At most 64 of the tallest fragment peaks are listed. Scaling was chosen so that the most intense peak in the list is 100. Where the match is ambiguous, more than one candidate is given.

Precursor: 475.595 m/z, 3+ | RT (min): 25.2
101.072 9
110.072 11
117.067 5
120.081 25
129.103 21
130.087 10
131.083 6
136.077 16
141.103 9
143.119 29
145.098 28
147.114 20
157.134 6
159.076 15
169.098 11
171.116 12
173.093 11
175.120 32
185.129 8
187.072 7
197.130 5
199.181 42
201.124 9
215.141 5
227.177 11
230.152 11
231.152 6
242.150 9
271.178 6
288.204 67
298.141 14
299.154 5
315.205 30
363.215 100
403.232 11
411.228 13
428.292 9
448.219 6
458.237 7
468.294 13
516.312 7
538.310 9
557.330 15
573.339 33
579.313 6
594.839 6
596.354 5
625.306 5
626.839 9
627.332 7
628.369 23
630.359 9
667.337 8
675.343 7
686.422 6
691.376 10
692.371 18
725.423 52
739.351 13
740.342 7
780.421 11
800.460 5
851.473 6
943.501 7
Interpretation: TAM[+15.9949]K[+14.0157]YNLGLDLR
Confidence: very likely, 85%
Mods: oxidation on M3 and methylation on K4; Elemental formula: C62H105N17O19S; Bond coverage: 8 of 11; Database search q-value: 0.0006; Neutral mass: 1423.763 Da
Peaks accounted for:
175.120  y1
288.204  y2
403.232  y3
516.312  y4
573.339  y5
686.422  y6
800.460  y7
626.839  y10^2+
173.093  b2
625.306  b5
739.351  b6
271.178  y2-NH3
594.839  y10-CH4SO^2+
145.098  a2
448.219  int YNLG
136.077  imm. Y

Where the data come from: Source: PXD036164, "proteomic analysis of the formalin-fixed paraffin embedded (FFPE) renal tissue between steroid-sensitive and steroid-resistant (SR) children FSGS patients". The biological material was derived from Homo sapiens. Sample conditions: material: kidney biopsy, formalin-fixed paraffin-embedded; clinical group: focal segmental glomerulosclerosis (children). Protein digestion was performed with trypsin. The measurements used Q Exactive HF as the mass spectrometer and HCD for fragmentation.